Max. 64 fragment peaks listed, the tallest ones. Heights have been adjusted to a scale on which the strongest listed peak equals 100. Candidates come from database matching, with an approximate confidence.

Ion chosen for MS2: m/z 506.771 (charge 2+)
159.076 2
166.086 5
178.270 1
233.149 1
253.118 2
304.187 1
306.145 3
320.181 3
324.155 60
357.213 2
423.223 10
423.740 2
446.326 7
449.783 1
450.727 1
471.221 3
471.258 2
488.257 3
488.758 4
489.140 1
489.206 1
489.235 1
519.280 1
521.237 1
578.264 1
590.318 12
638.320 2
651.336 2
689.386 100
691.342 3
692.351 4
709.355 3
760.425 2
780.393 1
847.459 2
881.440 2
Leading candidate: IYELAVASF - 0.99
Elemental formula: C49H73N9O14
Theoretical neutral mass: 1011.5277 Da
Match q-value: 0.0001
Source protein: Cytochrome c oxidase subunit 7A2, mitochondrial (COX7A2, P14406)
Location: 70-78
Precursor neutral mass: 1011.527 Da
Residues whose order the peaks leave open: I1-L4
Ion assignments:
y1: 166.086
y2: 253.118
y3: 324.155
y4: 423.223
b4: 519.280
b5: 590.318
b6: 689.386
b7: 760.425
b8: 847.459
y3-H2O: 306.145
y8-H2O: 881.440
AS internal: 159.076

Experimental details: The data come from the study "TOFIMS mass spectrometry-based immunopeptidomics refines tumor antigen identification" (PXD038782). Sample source (organism): Homo sapiens. Recorded for this sample: extract: HLA ligand immunoaffinity purification; method: Orbitrap Fusion Lumos DDA. Digestion: none; peptides measured without protease treatment. Fragmentation type: CID.